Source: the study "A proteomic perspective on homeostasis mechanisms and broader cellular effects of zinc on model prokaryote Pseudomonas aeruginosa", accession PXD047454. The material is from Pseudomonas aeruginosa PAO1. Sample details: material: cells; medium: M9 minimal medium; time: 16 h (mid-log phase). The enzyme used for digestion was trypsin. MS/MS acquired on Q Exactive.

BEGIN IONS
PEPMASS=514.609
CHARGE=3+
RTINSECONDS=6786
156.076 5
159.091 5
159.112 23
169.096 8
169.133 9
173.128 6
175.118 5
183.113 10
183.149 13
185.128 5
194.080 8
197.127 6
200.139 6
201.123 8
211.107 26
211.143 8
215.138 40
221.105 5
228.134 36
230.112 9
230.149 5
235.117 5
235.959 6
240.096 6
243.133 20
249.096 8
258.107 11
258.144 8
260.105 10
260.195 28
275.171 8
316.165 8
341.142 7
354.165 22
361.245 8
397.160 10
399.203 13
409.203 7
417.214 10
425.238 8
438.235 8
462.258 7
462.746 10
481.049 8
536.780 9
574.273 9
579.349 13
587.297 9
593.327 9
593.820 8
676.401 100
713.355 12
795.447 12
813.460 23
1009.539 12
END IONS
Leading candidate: VQELMQHPAFTLK (0.99)
PTMs: none
Formula: C70H112N18O19S
Theoretical neutral mass: 1540.8072 Da
Intensity explained: 62%
Cleavages seen: 8 of 12
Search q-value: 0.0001
From protein: Aminopeptidase N (pepN, Q9HZC5)
Species: Pseudomonas aeruginosa
Residues whose order the peaks leave open: V1-Q2, M5-Q6, A9-F10, L12-K13
Annotation: 169.096 int(PA); 197.127 int(TL-H2O); 200.139 a2; 211.107 b2-NH3; 215.138 int(TL); 228.134 b2; 230.112 int(QE-CO); 235.117 int(HP); 240.096 int(QE-H2O); 243.133 int(EL); 258.107 int(QE); 260.105 int(MQ); 260.195 y2; 316.165 int(PAF); 361.245 y3; 417.214 int(PAFT); 462.258 y8-H2O++; 462.746 y8-NH3++; 536.780 y9++; 579.349 y5; 593.327 y10++; 676.401 y6; 713.355 y12-NH3++; 795.447 y7-H2O; 813.460 y7